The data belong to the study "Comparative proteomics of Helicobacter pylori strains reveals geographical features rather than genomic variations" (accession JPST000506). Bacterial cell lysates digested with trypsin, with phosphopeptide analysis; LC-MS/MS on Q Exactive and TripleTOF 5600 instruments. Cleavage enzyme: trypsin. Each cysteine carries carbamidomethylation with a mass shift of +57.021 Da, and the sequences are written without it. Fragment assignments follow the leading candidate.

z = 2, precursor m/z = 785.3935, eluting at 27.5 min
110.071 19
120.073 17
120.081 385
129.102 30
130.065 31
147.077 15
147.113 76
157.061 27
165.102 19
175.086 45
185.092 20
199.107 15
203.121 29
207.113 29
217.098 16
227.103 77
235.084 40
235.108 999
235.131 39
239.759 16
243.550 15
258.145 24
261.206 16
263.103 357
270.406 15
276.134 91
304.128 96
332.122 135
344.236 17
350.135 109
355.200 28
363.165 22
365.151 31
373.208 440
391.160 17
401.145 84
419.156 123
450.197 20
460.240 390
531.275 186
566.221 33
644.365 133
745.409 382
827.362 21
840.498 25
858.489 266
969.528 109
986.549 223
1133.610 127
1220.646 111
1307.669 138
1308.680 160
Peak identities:
a2	235.108
y3	373.208
y4	460.240
immonium F	120.081
y7	745.409
b2	263.103
y8	858.489
y9	986.549
y5	531.275
y12 M+1	1308.680
y12	1307.669
b3-18	332.122
y6	644.365
y10	1133.610
b4-18	419.156
y11	1220.646
y9-17	969.528
b3	350.135
internal-FQ	276.134
internal-PE	227.103
y1	147.113
b5-18	566.221
y1-18	129.102
y3-18	355.200
y2-18	258.145
internal-SFQ	363.165
internal-SP	185.092
internal-SSFQ	450.197
internal-PE-28	199.107
First choice: DFSSFQLTLASPEK, probability 99%
Modifications: none
Intensity explained: 88%
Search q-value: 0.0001
Protein's organism: Helicobacter pylori
Precursor neutral mass: 1568.772 Da
Order not fixed by the main ion series: D1-F2, P12-E13